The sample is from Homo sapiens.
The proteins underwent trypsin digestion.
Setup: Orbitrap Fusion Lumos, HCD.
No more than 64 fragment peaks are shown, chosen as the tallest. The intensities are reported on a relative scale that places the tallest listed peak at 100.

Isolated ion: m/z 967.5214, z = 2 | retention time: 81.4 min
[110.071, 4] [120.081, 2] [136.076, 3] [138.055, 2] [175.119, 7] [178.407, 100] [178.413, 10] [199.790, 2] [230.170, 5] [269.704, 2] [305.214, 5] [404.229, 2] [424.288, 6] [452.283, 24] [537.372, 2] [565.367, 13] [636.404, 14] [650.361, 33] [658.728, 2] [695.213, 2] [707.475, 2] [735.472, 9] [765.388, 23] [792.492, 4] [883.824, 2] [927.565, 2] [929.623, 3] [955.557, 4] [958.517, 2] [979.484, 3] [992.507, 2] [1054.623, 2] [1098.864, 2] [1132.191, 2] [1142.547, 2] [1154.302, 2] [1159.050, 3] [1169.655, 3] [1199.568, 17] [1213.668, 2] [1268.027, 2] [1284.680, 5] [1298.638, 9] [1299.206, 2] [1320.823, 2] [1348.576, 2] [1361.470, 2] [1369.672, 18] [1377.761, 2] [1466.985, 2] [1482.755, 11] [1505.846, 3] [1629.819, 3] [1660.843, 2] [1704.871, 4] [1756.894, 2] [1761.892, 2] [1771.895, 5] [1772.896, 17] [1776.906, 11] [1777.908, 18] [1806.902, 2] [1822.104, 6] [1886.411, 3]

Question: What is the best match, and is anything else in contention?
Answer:
  [TMTpro]-FIAVGYVDDTQFVR [0.99]

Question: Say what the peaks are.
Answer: Imm-F (120.081), Imm-Y (136.076), y1+ (175.119), whole tag (305.214), y3-NH3+ (404.229), a1+ (424.288), b1+ (452.283), a2+ (537.372), b2+ (565.367), b3+ (636.404), y5+ (650.361), a4+ (707.475), b4+ (735.472), y6+ (765.388), b5+ (792.492), a6+ (927.565), b6+ (955.557), precursor-H2O++ (958.517), y8+ (979.484), b7+ (1054.623), y9+ (1142.547), b8+ (1169.655), y10+ (1199.568), b9+ (1284.680), y11+ (1298.638), y12+ (1369.672), y13+ (1482.755), b12+ (1660.843)

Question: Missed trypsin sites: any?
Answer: Count: 0.

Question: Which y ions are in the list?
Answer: y1, y5, y6, y8, y9, y10, y11, y12 and y13.

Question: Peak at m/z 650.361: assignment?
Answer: m/z 650.361, ion y5+, the last 5 residues (TQFVR), charge 1+.

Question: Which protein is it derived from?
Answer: HLA class I histocompatibility antigen, A alpha chain (HLA-A, P04439), residues 46 to 59.